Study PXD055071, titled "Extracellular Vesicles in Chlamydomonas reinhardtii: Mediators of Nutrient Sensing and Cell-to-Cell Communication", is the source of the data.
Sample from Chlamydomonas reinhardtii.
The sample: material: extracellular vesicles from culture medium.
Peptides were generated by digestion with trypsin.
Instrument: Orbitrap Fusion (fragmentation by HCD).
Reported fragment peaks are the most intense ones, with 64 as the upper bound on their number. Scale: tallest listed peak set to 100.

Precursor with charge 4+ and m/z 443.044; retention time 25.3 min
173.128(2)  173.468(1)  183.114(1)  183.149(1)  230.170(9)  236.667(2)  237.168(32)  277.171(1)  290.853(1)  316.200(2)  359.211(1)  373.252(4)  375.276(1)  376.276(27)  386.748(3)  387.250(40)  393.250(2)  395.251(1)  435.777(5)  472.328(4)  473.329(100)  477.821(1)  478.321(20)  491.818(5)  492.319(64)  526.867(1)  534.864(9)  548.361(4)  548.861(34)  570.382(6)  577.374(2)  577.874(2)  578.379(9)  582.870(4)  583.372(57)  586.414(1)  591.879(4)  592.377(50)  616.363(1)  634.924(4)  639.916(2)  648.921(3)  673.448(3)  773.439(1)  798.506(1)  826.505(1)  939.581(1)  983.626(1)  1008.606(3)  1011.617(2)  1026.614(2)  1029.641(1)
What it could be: {"(tmt)-EGK(tmt)PLISLPK(tmt)": 0.99}
Intensity explained: 79%
Bonds covered: 8 of 9
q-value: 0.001
Source protein: 40S ribosomal protein S4 (CHLRE_06g308250v5, A8IMP6)
Position in protein: 231-240
Neutral mass: 1768.147 Da
Residues the ladder does not order: G2-K3
Matched peaks: 473.329 (y2) | 492.319 (b5++) | 583.372 (b7-H2O++) | 592.377 (b7++) | 387.250 (b3++) | 548.861 (b6++) | 237.168 (y2++) | 376.276 (y1) | 230.170 (intact tag) | 435.777 (b4++) | 673.448 (y4) | 648.921 (b8++) | 639.916 (b8-H2O++) | 359.211 (b1) | 586.414 (y3) | 983.626 (b5)